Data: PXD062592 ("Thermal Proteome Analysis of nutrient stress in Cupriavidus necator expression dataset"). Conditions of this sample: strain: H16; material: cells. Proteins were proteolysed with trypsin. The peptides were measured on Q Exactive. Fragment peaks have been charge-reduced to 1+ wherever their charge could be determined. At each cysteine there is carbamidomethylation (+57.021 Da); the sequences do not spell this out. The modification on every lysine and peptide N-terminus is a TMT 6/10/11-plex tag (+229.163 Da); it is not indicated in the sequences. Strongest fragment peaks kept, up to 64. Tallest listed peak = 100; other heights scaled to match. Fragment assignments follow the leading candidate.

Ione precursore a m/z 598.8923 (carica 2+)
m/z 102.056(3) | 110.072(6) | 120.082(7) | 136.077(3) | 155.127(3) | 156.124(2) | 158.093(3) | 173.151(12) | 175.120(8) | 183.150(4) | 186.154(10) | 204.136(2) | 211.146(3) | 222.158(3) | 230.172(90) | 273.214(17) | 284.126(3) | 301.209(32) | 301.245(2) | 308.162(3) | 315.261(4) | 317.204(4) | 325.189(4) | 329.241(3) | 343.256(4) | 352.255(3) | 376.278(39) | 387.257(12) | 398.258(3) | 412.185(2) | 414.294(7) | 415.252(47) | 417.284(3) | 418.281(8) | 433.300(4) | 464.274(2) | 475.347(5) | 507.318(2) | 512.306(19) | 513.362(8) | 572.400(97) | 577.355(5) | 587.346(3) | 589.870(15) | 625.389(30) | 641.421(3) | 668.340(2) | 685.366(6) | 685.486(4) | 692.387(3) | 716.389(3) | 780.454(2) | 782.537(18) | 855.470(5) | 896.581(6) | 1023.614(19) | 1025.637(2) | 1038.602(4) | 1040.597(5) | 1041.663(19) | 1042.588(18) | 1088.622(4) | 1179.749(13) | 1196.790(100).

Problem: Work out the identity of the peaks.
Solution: 376.278 y1 | 475.347 y2 | 572.400 y3 | 685.486 y4 | 782.537 y5 | 896.581 y6 | 301.209 b1 | 415.252 b2 | 512.306 b3 | 625.389 b4 | 273.214 a1 | 387.257 a2 | 1196.790 precursor | 183.150 internal PI-CO | 211.146 internal PI | 325.189 internal NPI | 230.172 tag ion

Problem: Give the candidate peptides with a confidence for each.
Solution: ANPIPVK 0.99

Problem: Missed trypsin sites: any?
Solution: Zero.

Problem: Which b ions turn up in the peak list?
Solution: b1, b2, b3 and b4.

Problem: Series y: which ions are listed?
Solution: y1, y2, y3, y4, y5 and y6.

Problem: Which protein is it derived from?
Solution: 4-hydroxy-tetrahydrodipicolinate synthase (dapA, Q0KCC6), residues 249 to 255.